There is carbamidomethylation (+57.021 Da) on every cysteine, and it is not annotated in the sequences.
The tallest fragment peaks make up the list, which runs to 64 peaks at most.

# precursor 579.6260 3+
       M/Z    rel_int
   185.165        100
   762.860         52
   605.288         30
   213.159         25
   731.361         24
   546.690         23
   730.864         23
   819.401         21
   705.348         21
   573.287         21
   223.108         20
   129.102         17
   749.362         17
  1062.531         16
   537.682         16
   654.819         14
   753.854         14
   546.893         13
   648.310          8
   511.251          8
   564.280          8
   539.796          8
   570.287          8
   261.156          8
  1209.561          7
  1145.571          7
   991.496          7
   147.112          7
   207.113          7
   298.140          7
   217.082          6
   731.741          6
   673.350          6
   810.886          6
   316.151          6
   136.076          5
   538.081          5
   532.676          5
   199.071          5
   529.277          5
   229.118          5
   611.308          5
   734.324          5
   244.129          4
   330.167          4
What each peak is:
147.112 → y1 +K
261.156 → y2 +N
511.251 → y4 +SY
648.310 → y5 +H
749.362 → y6 +T
991.496 → y7 +K(gg)
1062.531 → y8 +A
1209.561 → y9 +M(ox)
605.288 → y9^2
654.819 → y10^2 +V
705.348 → y11^2 +T
762.860 → y12^2 +D
819.401 → y13^2 +L
213.159 → b2 +VL
129.102 → y1-18
244.129 → y2-17
1145.571 → y9-64
573.287 → y9-64^2
673.350 → y11-64^2
730.864 → y12-64^2
753.854 → y12-18^2
810.886 → y13-17^2
185.165 → a2
199.071 → internal-DT-18
217.082 → internal-DT
229.118 → internal-LD
298.140 → internal-DTV-18
316.151 → internal-DTV
330.167 → internal-LDT
136.076 → immonium Y
731.361 → y12-64^2 iso1
Top hit: VLDTVM(ox)AK(gg)THSYNK (prob. 0.99)
Chemical formula: C74H121N21O25S; Calculated mass: 1735.8563 Da; Mass error: -0.1 ppm; Bond coverage: 12 of 13; Species: Mus musculus; Measured neutral mass: 1735.856 Da; Residues the ladder does not order: S11-Y12

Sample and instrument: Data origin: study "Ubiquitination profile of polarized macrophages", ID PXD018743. Source species: Mus musculus. Digestion enzyme: trypsin. Instrument: Q Exactive (fragmentation by HCD).